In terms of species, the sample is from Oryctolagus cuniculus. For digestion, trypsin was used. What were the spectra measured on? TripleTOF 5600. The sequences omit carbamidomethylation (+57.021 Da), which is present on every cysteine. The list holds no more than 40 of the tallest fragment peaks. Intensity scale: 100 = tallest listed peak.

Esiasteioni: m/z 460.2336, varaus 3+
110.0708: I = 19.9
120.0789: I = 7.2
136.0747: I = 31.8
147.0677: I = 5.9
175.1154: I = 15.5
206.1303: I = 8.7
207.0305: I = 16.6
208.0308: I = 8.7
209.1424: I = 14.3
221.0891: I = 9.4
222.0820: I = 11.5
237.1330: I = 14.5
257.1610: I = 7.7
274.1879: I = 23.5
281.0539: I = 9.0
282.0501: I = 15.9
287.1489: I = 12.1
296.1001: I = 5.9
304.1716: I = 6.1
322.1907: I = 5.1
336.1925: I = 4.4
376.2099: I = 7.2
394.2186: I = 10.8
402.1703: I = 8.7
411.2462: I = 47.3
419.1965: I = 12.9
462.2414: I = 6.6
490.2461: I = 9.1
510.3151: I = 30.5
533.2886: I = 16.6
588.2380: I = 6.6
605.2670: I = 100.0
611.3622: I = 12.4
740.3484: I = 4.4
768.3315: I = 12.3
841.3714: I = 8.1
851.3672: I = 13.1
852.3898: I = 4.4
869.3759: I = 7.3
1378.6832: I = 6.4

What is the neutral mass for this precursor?
1377.679 Da, i.e. (m/z − 1.00728) × 3.

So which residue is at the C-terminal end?
Arginine (R)

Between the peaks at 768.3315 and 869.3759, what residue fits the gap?
The residue mass of threonine (T) is 101.0477, which matches the gap of 101.0444.

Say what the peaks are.
605.2670 b5
411.2462 y3
136.0747 imm(Y)
510.3151 y4
274.1879 y2
110.0708 imm(H)
237.1330 VH internal
851.3672 b7-H2O
611.3622 y5
768.3315 b6
287.1489 b2-NH3
394.2186 y3-NH3
490.2461 b4
206.1303 y3 2+
257.1610 y2-NH3
869.3759 b7
120.0789 imm(F)
588.2380 b5-NH3
1378.6832 prec
304.1716 b2

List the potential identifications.
FRDADYTVHVR (prob. 99%)

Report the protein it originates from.
Ephrin-A1 (EFNA1, G1SLI2), residues 32 to 42.

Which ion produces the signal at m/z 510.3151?
mz=510.3151; ion=y4; description=the last 4 residues (VHVR), charge 1+